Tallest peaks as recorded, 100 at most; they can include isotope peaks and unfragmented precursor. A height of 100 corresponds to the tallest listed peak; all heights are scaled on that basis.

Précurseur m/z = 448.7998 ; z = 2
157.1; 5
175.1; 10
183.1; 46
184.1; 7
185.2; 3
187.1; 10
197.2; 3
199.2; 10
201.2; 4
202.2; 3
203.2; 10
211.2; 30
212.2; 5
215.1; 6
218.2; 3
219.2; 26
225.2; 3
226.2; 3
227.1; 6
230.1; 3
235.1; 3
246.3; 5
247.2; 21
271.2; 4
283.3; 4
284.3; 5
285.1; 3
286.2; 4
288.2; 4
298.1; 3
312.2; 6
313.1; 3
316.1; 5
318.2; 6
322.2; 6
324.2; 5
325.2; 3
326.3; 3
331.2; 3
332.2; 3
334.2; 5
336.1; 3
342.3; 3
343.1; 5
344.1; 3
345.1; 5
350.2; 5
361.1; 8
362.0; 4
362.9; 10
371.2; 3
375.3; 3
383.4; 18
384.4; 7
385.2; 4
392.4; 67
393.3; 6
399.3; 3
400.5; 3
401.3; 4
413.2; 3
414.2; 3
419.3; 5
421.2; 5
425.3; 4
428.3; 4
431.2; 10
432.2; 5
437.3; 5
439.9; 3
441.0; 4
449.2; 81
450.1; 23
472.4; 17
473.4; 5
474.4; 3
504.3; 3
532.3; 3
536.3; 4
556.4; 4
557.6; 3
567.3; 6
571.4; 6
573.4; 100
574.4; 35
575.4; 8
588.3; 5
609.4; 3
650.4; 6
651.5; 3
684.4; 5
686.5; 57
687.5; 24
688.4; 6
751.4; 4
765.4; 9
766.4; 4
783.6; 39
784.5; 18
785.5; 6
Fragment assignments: y1 (175.1) | a2 (183.1) | b2 (211.2) | y2-NH3 (271.2) | y2 (288.2) | b3 (324.2) | y3-H2O or y7-H2O++ (383.4) | y7++ (392.4) | y3 (401.3) | b4 (425.3) | y4 (472.4) | y4 13C (473.4) | y5-NH3 (556.4) | y5 (573.4) | y5 13C (574.4) | b6 (609.4) | y6 (686.5) | y6 13C (687.5) | y7 (783.6) | y7 13C (784.5)
Proposed peptide: LPITALIR, probability 0.99
Formula: C42H77N11O10; Order taken from the database: none

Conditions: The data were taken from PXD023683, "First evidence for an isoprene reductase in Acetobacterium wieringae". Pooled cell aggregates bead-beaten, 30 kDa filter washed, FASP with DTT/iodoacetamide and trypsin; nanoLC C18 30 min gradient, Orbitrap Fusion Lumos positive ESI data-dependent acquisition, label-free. Recorded for this sample: organism: enrichment culture (Acetobacterium wieringae and Comamonas sp.); material: cells; medium: H2/bicarbonate minimal medium; treatment: no isoprene; time: 10 days. The proteins underwent trypsin digestion. Spectra were recorded on Orbitrap Fusion Lumos using HCD fragmentation. Fragment masses are of low resolution, good to about 0.5 m/z.